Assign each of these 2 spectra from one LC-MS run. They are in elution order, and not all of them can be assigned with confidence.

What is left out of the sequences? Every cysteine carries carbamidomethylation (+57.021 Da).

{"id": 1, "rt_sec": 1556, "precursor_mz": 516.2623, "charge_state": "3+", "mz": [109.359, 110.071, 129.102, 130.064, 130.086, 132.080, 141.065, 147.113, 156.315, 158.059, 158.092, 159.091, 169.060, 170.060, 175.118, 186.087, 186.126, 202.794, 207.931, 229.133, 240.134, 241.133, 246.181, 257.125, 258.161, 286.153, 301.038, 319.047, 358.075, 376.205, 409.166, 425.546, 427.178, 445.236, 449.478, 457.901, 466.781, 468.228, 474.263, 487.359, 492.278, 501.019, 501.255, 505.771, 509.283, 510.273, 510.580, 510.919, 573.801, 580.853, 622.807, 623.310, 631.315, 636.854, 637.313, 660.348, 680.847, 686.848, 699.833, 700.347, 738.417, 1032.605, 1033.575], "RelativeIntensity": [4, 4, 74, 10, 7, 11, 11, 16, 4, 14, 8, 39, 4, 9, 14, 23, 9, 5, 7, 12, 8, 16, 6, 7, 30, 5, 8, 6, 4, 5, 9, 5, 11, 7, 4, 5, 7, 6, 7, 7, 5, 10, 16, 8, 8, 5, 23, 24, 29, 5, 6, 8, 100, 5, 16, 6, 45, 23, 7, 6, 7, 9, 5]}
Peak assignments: 175.118 = y1 +R, 445.236 = y8++, 509.283 = y9++ +K, 573.801 = y10++ +E, 631.315 = y11++ +D, 680.847 = y12++ +V, 286.153 = b2 +WV, 158.092 = y1-NH3, 229.133 = y2-NH3, 622.807 = y11-NH3++, 258.161 = a2, 510.580 = parent-NH3+++, 159.091 = immonium W, 510.919 = parent-NH3+++ isotope, 623.310 = y11-NH3++ isotope
Best candidate: WVDEKQRGNSTAR
Match probability: 98%
Other possibilities: -
Explained intensity: 43% | Protein's organism: Homo sapiens | Stretches of unproven order: Q6-A12

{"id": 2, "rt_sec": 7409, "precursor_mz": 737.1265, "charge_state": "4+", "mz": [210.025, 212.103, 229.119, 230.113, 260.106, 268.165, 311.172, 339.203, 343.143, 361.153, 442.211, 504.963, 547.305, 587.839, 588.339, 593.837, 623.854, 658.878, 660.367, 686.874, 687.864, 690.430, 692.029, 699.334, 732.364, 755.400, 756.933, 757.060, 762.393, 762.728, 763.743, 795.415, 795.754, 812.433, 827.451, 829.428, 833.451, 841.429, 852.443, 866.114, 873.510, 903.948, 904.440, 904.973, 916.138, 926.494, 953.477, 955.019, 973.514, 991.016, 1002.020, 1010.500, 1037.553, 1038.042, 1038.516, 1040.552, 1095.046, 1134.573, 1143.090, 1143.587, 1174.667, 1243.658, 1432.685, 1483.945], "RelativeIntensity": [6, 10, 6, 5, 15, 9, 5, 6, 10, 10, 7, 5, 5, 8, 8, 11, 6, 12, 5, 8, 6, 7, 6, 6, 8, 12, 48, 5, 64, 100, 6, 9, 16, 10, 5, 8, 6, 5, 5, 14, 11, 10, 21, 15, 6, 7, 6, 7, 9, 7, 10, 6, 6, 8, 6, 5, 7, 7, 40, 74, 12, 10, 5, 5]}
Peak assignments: no ion series assigned
Best candidate: unidentified

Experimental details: The study covers Homo sapiens and Mus musculus. The proteins were cleaved with trypsin. Source instrument: Q Exactive.